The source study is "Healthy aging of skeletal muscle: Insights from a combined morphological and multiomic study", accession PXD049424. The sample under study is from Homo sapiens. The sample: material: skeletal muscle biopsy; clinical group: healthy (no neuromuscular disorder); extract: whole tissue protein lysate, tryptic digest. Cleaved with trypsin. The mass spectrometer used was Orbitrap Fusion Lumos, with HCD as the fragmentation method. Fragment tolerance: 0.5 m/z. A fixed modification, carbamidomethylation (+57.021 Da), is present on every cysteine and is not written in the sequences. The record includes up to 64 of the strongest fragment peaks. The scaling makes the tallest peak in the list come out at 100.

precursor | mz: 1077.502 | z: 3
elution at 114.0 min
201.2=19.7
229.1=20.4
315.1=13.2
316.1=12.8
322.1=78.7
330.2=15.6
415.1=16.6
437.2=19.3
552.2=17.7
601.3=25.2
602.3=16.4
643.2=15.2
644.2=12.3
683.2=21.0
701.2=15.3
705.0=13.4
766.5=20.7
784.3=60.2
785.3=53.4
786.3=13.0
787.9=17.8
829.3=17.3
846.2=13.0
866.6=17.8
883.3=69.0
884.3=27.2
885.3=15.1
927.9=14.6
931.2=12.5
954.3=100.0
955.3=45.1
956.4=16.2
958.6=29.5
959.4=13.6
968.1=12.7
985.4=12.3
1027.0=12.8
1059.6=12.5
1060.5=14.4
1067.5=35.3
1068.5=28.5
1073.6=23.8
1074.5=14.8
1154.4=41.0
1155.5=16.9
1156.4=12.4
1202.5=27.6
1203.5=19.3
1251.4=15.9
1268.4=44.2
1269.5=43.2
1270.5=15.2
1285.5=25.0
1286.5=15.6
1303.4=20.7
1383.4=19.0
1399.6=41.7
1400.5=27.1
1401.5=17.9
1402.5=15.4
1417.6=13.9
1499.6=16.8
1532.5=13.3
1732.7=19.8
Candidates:
#1 KMDLIDLEDETIDAEVMNSLAVTMDDFR picked at isotope +1	60%
#2 KMDLIDLEDETIDAEVMN[Deamidated]SLAVTMDDFR	20%
#3 anything else	20%
Precursor neutral mass: 3229.484 Da (M+1 peak)
Annotated peaks, assuming the first:
322.1 y2
415.1 b7++
437.2 y3
552.2 y4
601.3 b5
683.2 y5
766.5 b13++
784.3 y6
829.3 b7
866.6 b15++
883.3 y7
884.3 y7 13C
954.3 y8
955.3 y8 13C
958.6 b8
1067.5 y9
1068.5 y9 13C
1073.6 b9 or b19-NH3++
1154.4 y10
1155.5 y10 13C
1202.5 b10
1203.5 b10 13C
1251.4 y11-NH3
1268.4 y11
1269.5 y11 13C
1285.5 b11-H2O
1286.5 b11-H2O 13C
1303.4 b11
1399.6 y12
1400.5 y12 13C